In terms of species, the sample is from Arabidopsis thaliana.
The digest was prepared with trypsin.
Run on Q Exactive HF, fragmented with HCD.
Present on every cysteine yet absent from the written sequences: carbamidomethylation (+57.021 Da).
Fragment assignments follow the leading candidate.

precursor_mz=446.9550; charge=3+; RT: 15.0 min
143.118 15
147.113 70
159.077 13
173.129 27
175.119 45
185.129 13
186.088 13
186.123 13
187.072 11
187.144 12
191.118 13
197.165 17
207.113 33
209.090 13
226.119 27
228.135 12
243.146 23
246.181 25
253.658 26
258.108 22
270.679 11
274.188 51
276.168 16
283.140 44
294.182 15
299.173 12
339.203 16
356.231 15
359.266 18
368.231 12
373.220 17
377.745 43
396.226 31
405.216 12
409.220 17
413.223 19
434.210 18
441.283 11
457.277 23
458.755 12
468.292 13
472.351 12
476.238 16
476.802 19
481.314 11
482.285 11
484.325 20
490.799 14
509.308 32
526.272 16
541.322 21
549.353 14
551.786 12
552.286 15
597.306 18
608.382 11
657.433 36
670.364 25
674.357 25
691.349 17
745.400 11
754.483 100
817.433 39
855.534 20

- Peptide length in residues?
  Peptide length = 12 residues.

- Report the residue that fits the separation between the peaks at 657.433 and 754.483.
  The difference is 97.050, which corresponds to proline (P), residue mass 97.053.

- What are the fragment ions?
  147.113 y1, 246.181 y2, 283.140 int. PGQ, 299.173 int. GQI, 339.203 b3-NH3, 356.231 b3, 359.266 y3, 377.745 y7++, 396.226 int. PGQI, 441.283 precursor-NH3+++, 457.277 int. LNKT, 472.351 y4, 482.285 b9-NH3++, 484.325 b4, 490.799 b9++, 509.308 int. PGQIL, 608.382 int. PGQILV, 657.433 y6, 754.483 y7, 855.534 y8

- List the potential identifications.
  KLNKTPGQILVK, 0.98
Apparently also in the isolation window: YAADVFEKHTR, 3+, precursor 446.23. Ions: 175.119 y1, 276.168 y2, 413.223 y3, 541.322 y4, 670.364 y5, 817.433 y6